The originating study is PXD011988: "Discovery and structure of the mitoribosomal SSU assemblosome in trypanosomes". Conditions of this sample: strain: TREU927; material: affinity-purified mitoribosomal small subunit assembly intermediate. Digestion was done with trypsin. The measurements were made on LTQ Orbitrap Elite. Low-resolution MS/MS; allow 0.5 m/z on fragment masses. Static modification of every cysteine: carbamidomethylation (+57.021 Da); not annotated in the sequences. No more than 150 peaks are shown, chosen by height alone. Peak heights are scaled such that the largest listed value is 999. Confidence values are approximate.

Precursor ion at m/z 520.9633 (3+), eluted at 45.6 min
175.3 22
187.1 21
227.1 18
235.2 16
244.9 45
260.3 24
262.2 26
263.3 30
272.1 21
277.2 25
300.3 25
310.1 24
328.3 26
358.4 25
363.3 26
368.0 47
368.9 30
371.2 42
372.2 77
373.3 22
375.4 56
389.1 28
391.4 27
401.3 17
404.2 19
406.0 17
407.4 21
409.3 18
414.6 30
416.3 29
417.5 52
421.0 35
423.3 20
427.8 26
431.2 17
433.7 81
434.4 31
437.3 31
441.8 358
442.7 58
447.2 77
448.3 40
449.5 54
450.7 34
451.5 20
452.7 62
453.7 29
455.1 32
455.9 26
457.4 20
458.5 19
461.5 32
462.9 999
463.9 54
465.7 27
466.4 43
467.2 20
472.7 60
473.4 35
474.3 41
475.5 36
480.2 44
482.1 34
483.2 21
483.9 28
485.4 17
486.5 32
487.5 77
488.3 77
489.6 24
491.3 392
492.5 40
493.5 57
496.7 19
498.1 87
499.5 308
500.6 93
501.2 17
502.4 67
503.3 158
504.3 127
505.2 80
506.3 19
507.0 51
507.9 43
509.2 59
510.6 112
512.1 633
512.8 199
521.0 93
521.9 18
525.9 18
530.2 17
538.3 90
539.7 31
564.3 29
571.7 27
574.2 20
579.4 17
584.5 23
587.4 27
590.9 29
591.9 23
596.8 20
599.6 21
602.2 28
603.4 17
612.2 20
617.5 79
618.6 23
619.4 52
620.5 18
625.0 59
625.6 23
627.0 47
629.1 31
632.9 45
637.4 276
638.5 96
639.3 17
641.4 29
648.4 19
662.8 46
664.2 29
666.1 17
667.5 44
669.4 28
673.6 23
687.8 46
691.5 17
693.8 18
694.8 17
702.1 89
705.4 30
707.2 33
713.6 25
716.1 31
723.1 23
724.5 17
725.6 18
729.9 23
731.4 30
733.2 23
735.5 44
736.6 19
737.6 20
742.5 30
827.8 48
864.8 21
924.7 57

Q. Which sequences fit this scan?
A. SAGPPQVPPLEVTLR - 99%

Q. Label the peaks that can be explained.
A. y_8++ = 462.9; y_9++ = 512.1; b_7+ or b_13++ = 637.4; y_9-H2O++ = 503.3; b_6+ = 538.3; y_13++ = 702.1; y_4+ = 488.3; y_8+ = 924.7; y_1+ = 175.3

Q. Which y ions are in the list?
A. y1, y4, y8, y9 and y13.

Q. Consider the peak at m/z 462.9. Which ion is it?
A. The identity of the m/z 462.9 peak is y_8++: the last 8 residues (PPLEVTLR), charge 2+.

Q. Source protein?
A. Chaperone protein DNAJ, putative (Tb09.211.3680, Q38DE1), residues 141 to 155.